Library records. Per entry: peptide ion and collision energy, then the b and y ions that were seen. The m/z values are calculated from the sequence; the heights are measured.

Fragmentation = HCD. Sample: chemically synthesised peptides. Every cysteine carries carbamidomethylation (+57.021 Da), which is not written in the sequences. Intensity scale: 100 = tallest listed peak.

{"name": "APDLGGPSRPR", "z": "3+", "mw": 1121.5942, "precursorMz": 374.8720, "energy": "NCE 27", "peakList": [[169.097, 4, "b(2)"], [175.119, 2, "y(1)"], [272.172, 3, "y(2)"], [284.124, 3, "b(3)"], [335.193, 4, "y(6) 2+"], [363.704, 29, "y(7) 2+"], [420.246, 64, "y(8) 2+"], [477.759, 100, "y(9) 2+"], [526.286, 23, "y(10) 2+"], [726.401, 2, "y(7)"]]}

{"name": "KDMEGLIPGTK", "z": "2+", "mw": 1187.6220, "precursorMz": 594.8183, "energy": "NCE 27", "peakList": [[147.113, 7, "y(1)"], [244.129, 10, "b(2)"], [248.160, 4, "y(2)"], [305.182, 4, "y(3)"], [375.170, 5, "b(3)"], [402.235, 100, "y(4)"], [504.212, 7, "b(4)"], [515.319, 8, "y(5)"], [561.234, 1, "b(5)"], [628.403, 3, "y(6)"], [674.318, 9, "b(6)"], [685.424, 19, "y(7)"], [787.402, 41, "b(7)"], [814.467, 10, "y(8)"], [884.455, 1, "b(8)"], [941.476, 3, "b(9)"], [945.507, 17, "y(9)"], [1042.524, 5, "b(10)"], [1060.534, 27, "y(10)"]]}

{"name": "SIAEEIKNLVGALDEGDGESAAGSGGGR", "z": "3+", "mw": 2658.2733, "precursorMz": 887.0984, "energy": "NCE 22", "peakList": [[175.119, 2, "y(1)"], [201.123, 9, "b(2)"], [232.140, 6, "y(2)"], [272.160, 5, "b(3)"], [289.162, 9, "y(3)"], [346.183, 34, "y(4)"], [360.175, 1, "y(9) 2+"], [401.203, 6, "b(4)"], [424.696, 1, "y(10) 2+"], [433.215, 21, "y(5)"], [453.207, 1, "y(11) 2+"], [490.237, 96, "y(6)"], [499.779, 11, "b(9) 2+"], [510.721, 2, "y(12) 2+"], [530.246, 12, "b(5)"], [539.231, 14, "y(13) 2+"], [549.314, 11, "b(10) 2+"], [561.274, 77, "y(7)"], [577.824, 32, "b(11) 2+"], [603.753, 15, "y(14) 2+"], [613.343, 72, "b(12) 2+"], [632.311, 47, "y(8)"], [643.330, 15, "b(6)"], [661.266, 19, "y(15) 2+"], [669.885, 24, "b(13) 2+"], [717.808, 29, "y(16) 2+"], [719.343, 100, "y(9)"], [727.398, 16, "b(14) 2+"], [753.327, 10, "y(17) 2+"], [771.425, 6, "b(7)"], [781.838, 59, "y(18) 2+"], [791.920, 20, "b(15) 2+"], [820.430, 10, "b(16) 2+"], [831.372, 15, "y(19) 2+"], [848.386, 18, "y(10)"], [877.944, 15, "b(17) 2+"], [885.468, 7, "b(8)"], [905.407, 54, "y(11)"], [944.935, 3, "y(21) 2+"], [970.976, 29, "b(19) 2+"], [998.552, 32, "b(9)"], [1008.983, 9, "y(22) 2+"], [1014.492, 13, "b(20) 2+"], [1020.434, 26, "y(12)"], [1050.011, 12, "b(21) 2+"], [1065.525, 5, "y(23) 2+"], [1077.456, 59, "y(13)"], [1085.529, 22, "b(22) 2+"], [1097.620, 92, "b(10)"], [1114.040, 6, "b(23) 2+"], [1130.046, 3, "y(24) 2+"], [1154.642, 12, "b(11)"], [1157.556, 6, "b(24) 2+"], [1186.067, 3, "b(25) 2+"], [1194.567, 4, "y(25) 2+"], [1206.498, 20, "y(14)"], [1214.577, 3, "b(26) 2+"], [1225.679, 43, "b(12)"], [1230.086, 10, "y(26) 2+"], [1321.525, 45, "y(15)"], [1338.763, 23, "b(13)"], [1434.609, 13, "y(16)"], [1453.790, 8, "b(14)"], [1562.668, 12, "y(18)"], [1582.832, 7, "b(15)"], [1754.881, 2, "b(17)"]]}

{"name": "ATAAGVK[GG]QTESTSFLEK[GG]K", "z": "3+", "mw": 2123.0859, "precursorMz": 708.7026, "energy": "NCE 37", "peakList": [[147.113, 30, "y(1)"], [173.092, 50, "b(2)"], [244.129, 17, "b(3)"], [315.166, 13, "b(4)"], [372.188, 24, "b(5)"], [389.251, 100, "y(2)"], [518.293, 46, "y(3)"], [631.377, 48, "y(4)"], [778.446, 39, "y(5)"], [827.426, 6, "y(12) 2+"], [865.478, 41, "y(6)"], [966.525, 17, "y(7)"], [1053.557, 30, "y(8)"], [1182.600, 15, "y(9)"], [1283.648, 22, "y(10)"], [1411.706, 6, "y(11)"]]}

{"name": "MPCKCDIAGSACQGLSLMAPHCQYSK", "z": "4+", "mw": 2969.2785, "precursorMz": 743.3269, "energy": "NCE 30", "peakList": [[147.113, 9, "y(1)"], [234.145, 12, "y(2)"], [307.141, 2, "y(7) 3+"], [389.131, 5, "b(3)"], [396.646, 11, "b(6) 2+"], [397.208, 4, "y(3)"], [411.682, 3, "y(6) 2+"], [453.188, 3, "b(7) 2+"], [460.208, 26, "y(7) 2+"], [495.727, 9, "y(8) 2+"], [517.226, 3, "b(4)"], [560.733, 5, "b(10) 2+"], [561.247, 16, "y(9) 2+"], [593.937, 9, "y(15) 3+"], [596.251, 3, "b(11) 2+"], [617.616, 3, "y(16) 3+"], [617.789, 9, "y(10) 2+"], [661.305, 18, "y(11) 2+"], [676.267, 3, "b(12) 2+"], [685.297, 20, "y(5)"], [717.847, 9, "y(12) 2+"], [746.358, 42, "y(13) 2+"], [768.807, 3, "b(14) 2+"], [792.284, 16, "b(6)"], [810.387, 12, "y(14) 2+"], [822.356, 12, "y(6)"], [861.392, 4, "y(23) 3+"], [890.402, 18, "y(15) 2+"], [905.368, 9, "b(7)"], [919.409, 100, "y(7)"], [925.921, 4, "y(16) 2+"], [969.437, 8, "y(17) 2+"], [976.405, 11, "b(8)"], [990.446, 47, "y(8)"], [997.948, 8, "y(18) 2+"], [1033.426, 14, "b(9)"], [1120.458, 4, "b(10)"], [1121.487, 32, "y(9)"], [1191.495, 10, "b(11)"], [1234.571, 14, "y(10)"], [1321.603, 17, "y(11)"], [1491.708, 4, "y(13)"]]}

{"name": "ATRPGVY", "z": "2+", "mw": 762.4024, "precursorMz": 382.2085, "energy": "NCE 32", "peakList": [[173.092, 7, "b(2)"], [182.081, 96, "y(1)"], [242.137, 2, "b(5) 2+"], [281.150, 3, "y(2)"], [329.193, 45, "b(3)"], [338.171, 4, "y(3)"], [346.690, 18, "y(6) 2+"], [435.224, 6, "y(4)"], [483.267, 100, "b(5)"], [582.336, 64, "b(6)"], [591.325, 25, "y(5)"], [692.373, 4, "y(6)"]]}

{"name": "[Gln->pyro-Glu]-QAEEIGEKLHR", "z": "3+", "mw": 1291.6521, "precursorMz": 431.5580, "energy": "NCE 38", "peakList": [[156.593, 2, "y(2) 2+"], [175.119, 82, "y(1)"], [183.076, 40, "b(2)"], [213.135, 2, "y(3) 2+"], [277.182, 28, "y(4) 2+"], [312.119, 17, "b(3)"], [312.178, 74, "y(2)"], [341.703, 5, "y(5) 2+"], [370.214, 83, "y(6) 2+"], [425.262, 100, "y(3)"], [426.756, 32, "y(7) 2+"], [441.162, 3, "b(4)"], [491.277, 5, "y(8) 2+"], [553.357, 61, "y(4)"], [555.799, 3, "y(9) 2+"], [682.399, 13, "y(5)"], [739.421, 75, "y(6)"], [852.505, 8, "y(7)"]]}

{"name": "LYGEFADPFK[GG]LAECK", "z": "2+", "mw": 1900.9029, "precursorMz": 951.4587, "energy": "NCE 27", "peakList": [[147.113, 3, "y(1)"], [277.155, 16, "b(2)"], [307.143, 19, "y(2)"], [334.176, 9, "b(3)"], [436.186, 11, "y(3)"], [463.219, 15, "b(4)"], [507.223, 22, "y(4)"], [553.787, 8, "y(8) 2+"], [610.287, 7, "b(5)"], [611.300, 4, "y(9) 2+"], [620.307, 20, "y(5)"], [646.819, 1, "y(10) 2+"], [681.324, 7, "b(6)"], [720.353, 9, "y(11) 2+"], [784.874, 4, "y(12) 2+"], [796.351, 21, "b(7)"], [813.385, 26, "y(13) 2+"], [862.445, 10, "y(6)"], [894.917, 19, "y(14) 2+"], [1009.514, 4, "y(7)"], [1040.472, 3, "b(9)"], [1106.566, 100, "y(8)"], [1221.593, 43, "y(9)"], [1282.610, 6, "b(10)"], [1292.630, 34, "y(10)"], [1395.694, 5, "b(11)"], [1439.699, 24, "y(11)"], [1466.731, 3, "b(12)"], [1568.741, 2, "y(12)"], [1595.774, 3, "b(13)"], [1625.763, 13, "y(13)"]]}

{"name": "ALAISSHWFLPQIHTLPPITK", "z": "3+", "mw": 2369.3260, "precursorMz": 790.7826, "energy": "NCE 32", "peakList": [[147.113, 21, "y(1)"], [185.128, 42, "b(2)"], [248.160, 52, "y(2)"], [256.166, 49, "b(3)"], [361.245, 3, "y(3)"], [369.250, 6, "b(4)"], [453.774, 18, "y(8) 2+"], [458.297, 11, "y(4)"], [507.264, 2, "b(9) 2+"], [555.350, 100, "y(5)"], [563.806, 3, "b(10) 2+"], [622.872, 33, "y(11) 2+"], [679.414, 5, "y(12) 2+"], [680.373, 10, "b(7)"], [752.948, 3, "y(13) 2+"], [769.482, 30, "y(7)"], [801.433, 11, "b(14) 2+"], [845.988, 8, "y(14) 2+"], [851.957, 13, "b(15) 2+"], [866.452, 16, "b(8)"], [906.541, 23, "y(8)"], [908.499, 18, "b(16) 2+"], [914.517, 7, "y(15) 2+"], [957.025, 4, "b(17) 2+"], [958.033, 5, "y(16) 2+"], [1001.549, 9, "y(17) 2+"], [1013.520, 27, "b(9)"], [1019.625, 9, "y(9)"], [1058.091, 4, "y(18) 2+"], [1062.094, 4, "b(19) 2+"], [1093.610, 5, "y(19) 2+"], [1126.604, 51, "b(10)"], [1244.736, 23, "y(11)"], [1351.716, 14, "b(12)"], [1357.820, 3, "y(12)"], [1464.800, 10, "b(13)"], [1504.889, 4, "y(13)"], [1690.968, 3, "y(14)"], [1815.990, 3, "b(16)"]]}

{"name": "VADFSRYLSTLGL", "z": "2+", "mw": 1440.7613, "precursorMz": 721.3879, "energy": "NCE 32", "peakList": [[132.102, 35, "y(1)"], [171.113, 65, "b(2)"], [189.123, 97, "y(2)"], [286.140, 37, "b(3)"], [302.207, 25, "y(3)"], [655.841, 29, "b(12) 2+"], [839.405, 31, "b(7)"], [952.489, 66, "b(8)"], [1009.568, 25, "y(9)"], [1039.521, 23, "b(9)"], [1140.568, 100, "b(10)"], [1253.652, 27, "b(11)"], [1271.663, 24, "y(11)"], [1310.674, 26, "b(12)"]]}